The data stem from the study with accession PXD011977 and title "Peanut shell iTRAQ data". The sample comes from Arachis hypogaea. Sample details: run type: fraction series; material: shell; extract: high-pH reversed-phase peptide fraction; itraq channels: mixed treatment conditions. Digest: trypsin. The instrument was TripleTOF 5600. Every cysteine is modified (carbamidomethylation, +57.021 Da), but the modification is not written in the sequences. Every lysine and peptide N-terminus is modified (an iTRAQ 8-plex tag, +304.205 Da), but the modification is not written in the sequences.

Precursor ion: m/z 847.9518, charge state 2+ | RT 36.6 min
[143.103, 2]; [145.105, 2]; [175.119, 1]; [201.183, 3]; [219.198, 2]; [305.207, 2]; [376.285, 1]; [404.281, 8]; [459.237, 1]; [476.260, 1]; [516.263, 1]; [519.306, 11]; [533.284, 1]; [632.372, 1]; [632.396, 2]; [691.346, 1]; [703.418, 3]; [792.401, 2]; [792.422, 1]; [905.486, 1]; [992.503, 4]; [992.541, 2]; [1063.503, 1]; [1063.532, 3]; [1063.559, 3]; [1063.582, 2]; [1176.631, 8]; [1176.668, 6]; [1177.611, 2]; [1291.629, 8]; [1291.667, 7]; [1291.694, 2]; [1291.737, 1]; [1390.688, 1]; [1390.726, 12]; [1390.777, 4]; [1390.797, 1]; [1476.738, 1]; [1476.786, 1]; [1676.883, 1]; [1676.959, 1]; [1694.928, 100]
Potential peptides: {"VDLASLTGTGPFGR": 0.99}
PTMs: only the fixed ones
Formula: C68[13C]7H123N20[15N]O23
Precursor error: -24.5 ppm
Matched intensity: 72%
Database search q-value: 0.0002
Protein: Dihydrolipoamide acetyltransferase component of pyruvate dehydrogenase complex (Ahy_A09g042015, A0A445BEL0)
Residues: 193-206
Neutral mass: 1693.889 Da
Residues the ladder does not order: G8-T9, P11-G13
Matched peaks:
y1: 175.119
whole tag: 305.207
a1: 376.285
b1: 404.281
y4-NH3: 459.237
y4: 476.260
y5-NH3: 516.263
b2: 519.306
y5: 533.284
b3: 632.396
y7: 691.346
b4: 703.418
y8: 792.401
y9: 905.486
y10: 992.503
y11: 1063.559
y12: 1176.631
y13: 1291.667
precursor: 1694.928